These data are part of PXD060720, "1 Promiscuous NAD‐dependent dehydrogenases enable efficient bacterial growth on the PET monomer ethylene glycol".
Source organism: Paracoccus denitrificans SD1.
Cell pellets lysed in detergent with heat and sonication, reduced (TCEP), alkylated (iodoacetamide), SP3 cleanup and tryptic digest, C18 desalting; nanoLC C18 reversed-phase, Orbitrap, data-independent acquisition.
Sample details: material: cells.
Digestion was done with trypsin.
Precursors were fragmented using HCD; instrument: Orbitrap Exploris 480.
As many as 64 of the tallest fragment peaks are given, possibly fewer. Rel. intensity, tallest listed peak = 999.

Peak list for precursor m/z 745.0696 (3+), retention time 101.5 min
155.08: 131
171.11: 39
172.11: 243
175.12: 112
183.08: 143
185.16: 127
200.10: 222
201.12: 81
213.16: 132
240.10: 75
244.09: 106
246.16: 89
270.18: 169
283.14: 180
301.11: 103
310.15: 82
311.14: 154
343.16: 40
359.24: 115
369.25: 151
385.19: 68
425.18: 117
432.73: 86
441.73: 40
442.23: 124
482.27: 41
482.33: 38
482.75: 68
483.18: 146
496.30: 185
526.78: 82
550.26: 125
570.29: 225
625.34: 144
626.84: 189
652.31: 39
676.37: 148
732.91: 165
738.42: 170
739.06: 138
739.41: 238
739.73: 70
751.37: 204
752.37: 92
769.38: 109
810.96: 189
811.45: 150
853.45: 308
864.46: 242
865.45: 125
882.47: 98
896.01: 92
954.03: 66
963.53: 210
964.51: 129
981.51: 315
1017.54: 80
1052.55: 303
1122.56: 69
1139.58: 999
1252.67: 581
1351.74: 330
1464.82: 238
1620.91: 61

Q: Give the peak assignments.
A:
175.12 → y_1
246.16 → y_2
359.24 → y_3
496.30 → y_4
625.34 → y_5
738.42 → y_6
853.45 → y_7
981.51 → y_8
1052.55 → y_9
526.78 → y_9²⁺
1139.58 → y_10
570.29 → y_10²⁺
626.84 → y_11²⁺
1351.74 → y_12
676.37 → y_12²⁺
1464.82 → y_13
732.91 → y_13²⁺
1620.91 → y_15
810.96 → y_15²⁺
896.01 → y_17²⁺
200.10 → b_2
769.38 → b_9
882.47 → b_10
482.75 → y_8-NH3²⁺
1122.56 → y_10-NH3
183.08 → b_2-NH3
240.10 → b_3-NH3
310.15 → b_4-H2O
311.14 → b_4-NH3
425.18 → b_5-H2O
483.18 → b_6-NH3
652.31 → b_8-H2O
751.37 → b_9-H2O
752.37 → b_9-NH3
864.46 → b_10-H2O
865.45 → b_10-NH3
963.53 → b_11-H2O
964.51 → b_11-NH3
172.11 → a_2
739.06 → precursor-H2O³⁺
171.11 → int(GI)
185.16 → int(VI-CO)
201.12 → int(IS)
213.16 → int(VI)
244.09 → int(QD)
270.18 → int(IGV)
301.11 → int(GAN(deam)G)
343.16 → int(N(deam)GIG)
369.25 → int(GVIV)

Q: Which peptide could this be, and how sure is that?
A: QAGAN(deam)GIGVIVISAQDLEHLAR, probability 98%

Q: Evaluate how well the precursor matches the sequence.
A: The error is +0.3 ppm relative to the theoretical m/z of 745.0694.

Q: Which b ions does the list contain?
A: b2, b9 and b10.

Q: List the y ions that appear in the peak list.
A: y1, y2, y3, y4, y5, y6, y7, y8, y9, y10, y11, y12, y13, y15 and y17.